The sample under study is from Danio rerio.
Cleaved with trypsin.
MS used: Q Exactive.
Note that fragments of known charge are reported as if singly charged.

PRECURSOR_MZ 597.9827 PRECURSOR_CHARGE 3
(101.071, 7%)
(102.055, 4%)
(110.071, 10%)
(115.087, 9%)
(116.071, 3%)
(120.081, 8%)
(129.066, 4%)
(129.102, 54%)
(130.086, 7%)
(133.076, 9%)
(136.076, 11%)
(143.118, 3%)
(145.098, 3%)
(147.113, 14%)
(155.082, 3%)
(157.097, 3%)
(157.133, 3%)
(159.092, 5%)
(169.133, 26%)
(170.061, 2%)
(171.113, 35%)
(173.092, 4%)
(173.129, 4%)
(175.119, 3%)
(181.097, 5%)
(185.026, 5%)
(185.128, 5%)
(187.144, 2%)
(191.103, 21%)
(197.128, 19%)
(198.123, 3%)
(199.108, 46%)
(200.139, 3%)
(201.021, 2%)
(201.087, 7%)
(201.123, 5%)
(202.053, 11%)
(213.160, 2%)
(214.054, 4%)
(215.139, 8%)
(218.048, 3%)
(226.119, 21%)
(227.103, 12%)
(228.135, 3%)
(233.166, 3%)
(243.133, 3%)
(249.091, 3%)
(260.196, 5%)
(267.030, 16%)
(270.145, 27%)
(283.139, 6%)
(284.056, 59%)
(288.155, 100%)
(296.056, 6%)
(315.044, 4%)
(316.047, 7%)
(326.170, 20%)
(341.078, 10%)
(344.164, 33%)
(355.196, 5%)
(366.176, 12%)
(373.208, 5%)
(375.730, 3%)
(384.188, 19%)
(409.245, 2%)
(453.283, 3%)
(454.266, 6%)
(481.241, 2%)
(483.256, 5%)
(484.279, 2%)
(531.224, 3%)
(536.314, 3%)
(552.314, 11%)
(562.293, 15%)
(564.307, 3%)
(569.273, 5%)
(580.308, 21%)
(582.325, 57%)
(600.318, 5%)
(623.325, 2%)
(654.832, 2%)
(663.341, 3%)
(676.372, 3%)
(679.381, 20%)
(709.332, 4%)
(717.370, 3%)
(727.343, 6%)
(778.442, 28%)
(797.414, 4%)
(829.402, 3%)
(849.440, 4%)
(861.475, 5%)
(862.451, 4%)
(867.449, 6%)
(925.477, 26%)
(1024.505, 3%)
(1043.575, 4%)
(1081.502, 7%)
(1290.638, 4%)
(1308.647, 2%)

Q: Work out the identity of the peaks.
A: 191.10 is y2 +TA, 288.16 is y3 +P, 484.28 is y5 +PV, 867.45 is y9, 129.07 is b2 +GA, 483.26 is b5 +KPE, 582.33 is b6 +V, 679.38 is b7 +P, 778.44 is b8 +V, 925.48 is b9 +M(+15.99), 1308.65 is b13, 654.83 is b13++, 173.09 is y2-H2O, 270.15 is y3-H2O, 849.44 is y9-H2O, 120.08 is b3-H2O++, 564.31 is b6-H2O, 1290.64 is b13-H2O, 101.07 is a2, 283.14 is int. PQG, 326.17 is int. PEV, 344.16 is int. PVM(+15.99), 355.20 is int. KPE, 384.19 is int. PQGT, 454.27 is int. KPEV, 481.24 is int. PQGTP, 569.27 is int. PVM(+15.99)PQ, 580.31 is int. PQGTPV, 102.06 is immonium E

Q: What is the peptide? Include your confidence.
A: GAKPEVPVM(+15.99)PQGTPVPTA (prob. 0.99)